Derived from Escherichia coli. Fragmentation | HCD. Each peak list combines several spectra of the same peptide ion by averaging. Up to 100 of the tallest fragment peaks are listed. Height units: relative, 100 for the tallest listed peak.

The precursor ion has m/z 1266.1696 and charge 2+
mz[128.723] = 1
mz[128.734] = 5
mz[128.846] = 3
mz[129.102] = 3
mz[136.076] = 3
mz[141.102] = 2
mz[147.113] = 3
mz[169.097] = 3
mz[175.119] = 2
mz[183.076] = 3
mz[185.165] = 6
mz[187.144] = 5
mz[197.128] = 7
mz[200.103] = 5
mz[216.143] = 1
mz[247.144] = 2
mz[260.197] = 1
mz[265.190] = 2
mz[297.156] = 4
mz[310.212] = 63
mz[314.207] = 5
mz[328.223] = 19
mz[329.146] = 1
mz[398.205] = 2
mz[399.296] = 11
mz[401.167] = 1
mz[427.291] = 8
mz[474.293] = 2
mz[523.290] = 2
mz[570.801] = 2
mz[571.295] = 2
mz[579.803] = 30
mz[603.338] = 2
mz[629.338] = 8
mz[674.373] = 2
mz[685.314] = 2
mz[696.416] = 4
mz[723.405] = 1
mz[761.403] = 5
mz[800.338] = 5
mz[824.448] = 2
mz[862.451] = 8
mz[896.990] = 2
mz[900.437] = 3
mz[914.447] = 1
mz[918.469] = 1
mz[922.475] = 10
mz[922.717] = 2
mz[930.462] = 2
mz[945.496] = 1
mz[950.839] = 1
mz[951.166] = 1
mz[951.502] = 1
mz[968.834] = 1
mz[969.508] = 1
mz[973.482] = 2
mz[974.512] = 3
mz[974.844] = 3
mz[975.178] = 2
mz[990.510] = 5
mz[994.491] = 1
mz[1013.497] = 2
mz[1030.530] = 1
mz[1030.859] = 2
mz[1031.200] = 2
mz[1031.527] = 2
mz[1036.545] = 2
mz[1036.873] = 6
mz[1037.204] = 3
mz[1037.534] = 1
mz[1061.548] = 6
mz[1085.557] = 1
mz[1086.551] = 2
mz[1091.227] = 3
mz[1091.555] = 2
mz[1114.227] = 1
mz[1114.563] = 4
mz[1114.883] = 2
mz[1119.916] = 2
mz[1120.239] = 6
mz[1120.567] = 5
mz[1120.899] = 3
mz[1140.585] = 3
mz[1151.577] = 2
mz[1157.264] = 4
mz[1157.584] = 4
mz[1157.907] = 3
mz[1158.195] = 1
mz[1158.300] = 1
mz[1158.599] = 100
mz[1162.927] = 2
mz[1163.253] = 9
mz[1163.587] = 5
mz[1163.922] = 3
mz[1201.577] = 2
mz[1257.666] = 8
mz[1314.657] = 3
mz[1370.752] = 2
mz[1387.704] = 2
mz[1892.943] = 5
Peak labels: 147.11 (y1), 260.20 (y2), 474.29 (y4), 603.34 (y5), 674.37 (y6), 761.40 (y7), 862.45 (y8), 990.51 (y9), 1061.55 (y10), 1158.60 (y11), 579.80 (y11^2), 1257.67 (y12), 629.34 (y12^2), 1370.75 (y13), 129.10 (y1-H2O), 973.48 (y9-NH3), 1140.59 (y11-H2O), 570.80 (y11-H2O^2), 571.30 (y11-NH3^2), 197.13 (b2-CH4SO), 297.16 (int. PAQ), 310.21 (int. IVP), 314.21 (int. TIV), 328.22 (int. LTI), 398.21 (int. PAQT), 427.29 (int. LTIV)
Match: M[Oxidation]LVDRGCRLTIVPAQTSAEDVLK
Match confidence: 99%
Modified residues: oxidation on M1
Elemental formula: C107H187N31O35S2
Theoretical neutral mass: 2530.3247 Da
Bond coverage: 12 of 22
Protein: Carbamoyl phosphate synthase small chain (carA, P0A6F1)
Position in protein: 208-230
Taxon: Escherichia coli